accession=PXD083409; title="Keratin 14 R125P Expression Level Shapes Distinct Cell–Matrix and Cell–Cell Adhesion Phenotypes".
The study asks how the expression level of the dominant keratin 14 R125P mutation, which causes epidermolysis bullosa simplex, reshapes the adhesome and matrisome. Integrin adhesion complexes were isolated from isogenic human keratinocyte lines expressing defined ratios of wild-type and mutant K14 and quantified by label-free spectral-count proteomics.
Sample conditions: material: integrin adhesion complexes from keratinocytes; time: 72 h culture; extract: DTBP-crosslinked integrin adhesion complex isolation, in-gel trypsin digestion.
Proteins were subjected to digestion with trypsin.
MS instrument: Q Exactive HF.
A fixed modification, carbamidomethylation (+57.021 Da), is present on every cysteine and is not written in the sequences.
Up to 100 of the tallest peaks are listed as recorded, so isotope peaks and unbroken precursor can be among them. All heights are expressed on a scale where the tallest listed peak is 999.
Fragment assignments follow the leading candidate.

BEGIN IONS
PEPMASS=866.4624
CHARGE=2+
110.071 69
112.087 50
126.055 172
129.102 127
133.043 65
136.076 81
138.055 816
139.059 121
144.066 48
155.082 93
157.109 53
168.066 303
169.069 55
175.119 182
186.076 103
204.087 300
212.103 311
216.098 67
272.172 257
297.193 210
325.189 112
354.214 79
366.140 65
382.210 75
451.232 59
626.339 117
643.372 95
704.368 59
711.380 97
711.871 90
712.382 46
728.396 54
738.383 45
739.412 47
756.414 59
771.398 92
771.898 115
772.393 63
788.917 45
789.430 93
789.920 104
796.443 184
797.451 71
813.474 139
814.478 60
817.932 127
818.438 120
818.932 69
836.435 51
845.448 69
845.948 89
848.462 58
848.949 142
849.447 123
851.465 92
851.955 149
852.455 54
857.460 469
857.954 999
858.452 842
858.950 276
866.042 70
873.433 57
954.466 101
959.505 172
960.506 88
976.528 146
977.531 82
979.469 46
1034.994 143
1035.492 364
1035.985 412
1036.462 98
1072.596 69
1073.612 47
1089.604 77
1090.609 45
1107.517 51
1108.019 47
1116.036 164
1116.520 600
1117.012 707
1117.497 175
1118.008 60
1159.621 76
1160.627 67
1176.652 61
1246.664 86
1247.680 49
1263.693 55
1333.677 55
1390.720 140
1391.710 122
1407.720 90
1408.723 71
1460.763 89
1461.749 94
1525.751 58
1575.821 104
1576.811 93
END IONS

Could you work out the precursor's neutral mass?
The calculation (m/z − 1.00728) × 2 returns 1730.910 Da.

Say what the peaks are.
857.954 -> parent-NH3²⁺ | 858.452 -> parent-NH3²⁺+i | 857.460 -> parent-H2O²⁺ | 212.103 -> b3 | 858.950 -> parent-NH3²⁺+2i | 272.172 -> y2 | 297.193 -> a4 | 796.443 -> y8-NH3 | 175.119 -> y1 | 959.505 -> y9-NH3 | 976.528 -> y9 | 1390.720 -> y14-NH3 | 813.474 -> y8 | 817.932 -> y17²⁺ | 818.438 -> y17²⁺+i | 626.339 -> y6-NH3 | 325.189 -> b4 | 643.372 -> y6 | 789.430 -> y16²⁺ | 155.082 -> b2 | 1407.720 -> y14 | 1460.763 -> b16 | 960.506 -> y9-NH3+i | 1246.664 -> y12-NH3 | 977.531 -> y9+i | 136.076 -> immonium Y | 354.214 -> a5 | 1089.604 -> y10 | 1159.621 -> y11-NH3 | 382.210 -> b5 | 797.451 -> y8-NH3+i | 1408.723 -> y14+i | 1072.596 -> y10-NH3 | 818.932 -> y17²⁺+2i | 1160.627 -> y11-NH3+i | 216.098 -> int GAS | 1176.652 -> y11 | 814.478 -> y8+i | 704.368 -> y14²⁺ | 451.232 -> b6-H2O | 1263.693 -> y12 | 1333.677 -> y13-NH3 | 157.109 -> y1-H2O | 112.087 -> immonium R-NH3 | 739.412 -> y7-NH3 | 738.383 -> b9-H2O | 1090.609 -> y10+i

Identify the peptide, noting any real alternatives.
PGGLGSSSLYGLGASRPR
How sure: 99%

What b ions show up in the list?
b2, b3, b4, b5 and b16.

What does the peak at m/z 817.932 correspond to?
You are looking at y17²⁺ at m/z 817.932, which corresponds to the last 17 residues (GGLGSSSLYGLGASRPR), charge 2+.

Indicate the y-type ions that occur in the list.
y1, y2, y6, y8, y9, y10, y11, y12, y14, y16 and y17.

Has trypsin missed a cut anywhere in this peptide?
No missed cleavages.